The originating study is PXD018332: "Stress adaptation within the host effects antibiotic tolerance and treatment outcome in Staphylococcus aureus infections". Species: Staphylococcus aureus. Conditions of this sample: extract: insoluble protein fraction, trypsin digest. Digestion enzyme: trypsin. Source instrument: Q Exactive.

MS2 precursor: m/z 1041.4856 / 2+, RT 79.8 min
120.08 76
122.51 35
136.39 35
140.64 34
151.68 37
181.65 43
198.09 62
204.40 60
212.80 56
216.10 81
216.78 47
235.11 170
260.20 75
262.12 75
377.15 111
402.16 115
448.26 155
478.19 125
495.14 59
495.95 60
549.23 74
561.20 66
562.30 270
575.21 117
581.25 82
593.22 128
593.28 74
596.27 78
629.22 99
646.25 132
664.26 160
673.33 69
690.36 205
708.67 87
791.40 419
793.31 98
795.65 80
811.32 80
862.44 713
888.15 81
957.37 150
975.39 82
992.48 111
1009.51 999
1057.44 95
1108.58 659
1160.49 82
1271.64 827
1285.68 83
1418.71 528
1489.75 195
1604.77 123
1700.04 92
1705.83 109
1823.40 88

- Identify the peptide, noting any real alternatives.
  #1 DFNTDAFYVFATQNGMIK - almost certain

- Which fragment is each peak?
  1009.51 y9 | 1271.64 y11 | 862.44 y8 | 1108.58 y10 | 1418.71 y12 | 791.40 y7 | 562.30 y5 | 690.36 y6 | 1489.75 y13 | 235.11 a2 | 664.26 b6 | 448.26 y4 | 957.37 b8-17 | 646.25 b6-18 | 593.22 b5 | 478.19 b4 | 1604.77 y14 | 575.21 b5-18 | 402.16 int. NTDA | 992.48 y9-17 | 377.15 b3 | 1705.83 y15 | 793.31 b7-18 | 216.10 int. NT | 811.32 b7 | 120.08 Imm-F | 260.20 y2 | 262.12 int. FN | 673.33 y6-17 | 198.09 int. NT-18

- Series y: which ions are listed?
  y2, y4, y5, y6, y7, y8, y9, y10, y11, y12, y13, y14 and y15.

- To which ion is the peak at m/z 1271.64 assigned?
  It is y11 at m/z 1271.64: the last 11 residues (YVFATQNGMIK), charge 1+.

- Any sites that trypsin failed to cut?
  The peptide contains none.